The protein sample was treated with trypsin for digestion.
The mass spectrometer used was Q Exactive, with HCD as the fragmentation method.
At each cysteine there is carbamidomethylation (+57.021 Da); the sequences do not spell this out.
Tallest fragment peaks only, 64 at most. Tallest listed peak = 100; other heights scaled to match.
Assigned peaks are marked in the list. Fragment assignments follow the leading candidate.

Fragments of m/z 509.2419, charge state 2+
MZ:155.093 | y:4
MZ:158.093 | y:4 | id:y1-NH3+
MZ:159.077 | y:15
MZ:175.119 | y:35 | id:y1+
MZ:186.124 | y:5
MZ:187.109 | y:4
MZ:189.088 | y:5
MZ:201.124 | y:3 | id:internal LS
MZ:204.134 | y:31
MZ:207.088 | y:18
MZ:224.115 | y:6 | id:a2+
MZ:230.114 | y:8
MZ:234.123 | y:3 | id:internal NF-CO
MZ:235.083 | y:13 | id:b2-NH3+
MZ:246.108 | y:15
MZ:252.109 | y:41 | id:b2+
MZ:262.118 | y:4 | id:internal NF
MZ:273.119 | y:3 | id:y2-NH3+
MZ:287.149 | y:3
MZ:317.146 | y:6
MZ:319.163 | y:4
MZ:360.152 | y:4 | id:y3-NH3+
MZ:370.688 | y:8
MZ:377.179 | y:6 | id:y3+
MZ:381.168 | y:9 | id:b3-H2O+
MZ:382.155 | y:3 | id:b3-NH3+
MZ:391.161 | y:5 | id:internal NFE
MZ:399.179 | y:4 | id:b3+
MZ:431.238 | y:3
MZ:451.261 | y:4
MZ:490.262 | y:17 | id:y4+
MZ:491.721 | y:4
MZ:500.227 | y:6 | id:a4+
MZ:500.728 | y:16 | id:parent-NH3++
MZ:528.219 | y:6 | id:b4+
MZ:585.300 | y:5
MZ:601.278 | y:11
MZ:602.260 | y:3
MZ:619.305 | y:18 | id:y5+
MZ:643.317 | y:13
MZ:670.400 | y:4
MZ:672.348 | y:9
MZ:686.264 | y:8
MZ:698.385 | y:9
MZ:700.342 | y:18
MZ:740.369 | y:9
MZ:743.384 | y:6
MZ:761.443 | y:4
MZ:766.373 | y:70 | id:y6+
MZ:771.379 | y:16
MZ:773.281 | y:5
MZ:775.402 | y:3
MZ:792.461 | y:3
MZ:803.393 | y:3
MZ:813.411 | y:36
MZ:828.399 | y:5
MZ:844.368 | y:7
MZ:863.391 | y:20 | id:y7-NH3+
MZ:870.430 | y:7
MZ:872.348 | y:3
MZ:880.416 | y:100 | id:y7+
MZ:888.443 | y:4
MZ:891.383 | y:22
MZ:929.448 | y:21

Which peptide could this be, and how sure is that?
HNFELSDR [0.99]
Probably co-isolated: DAIREIDGK, charge 2, m/z 508.77; its peaks: 204.134 -> y2+; 319.163 -> y3+; 585.300 -> b5+; 698.385 -> b6+; 813.411 -> b7+; 870.430 -> b8+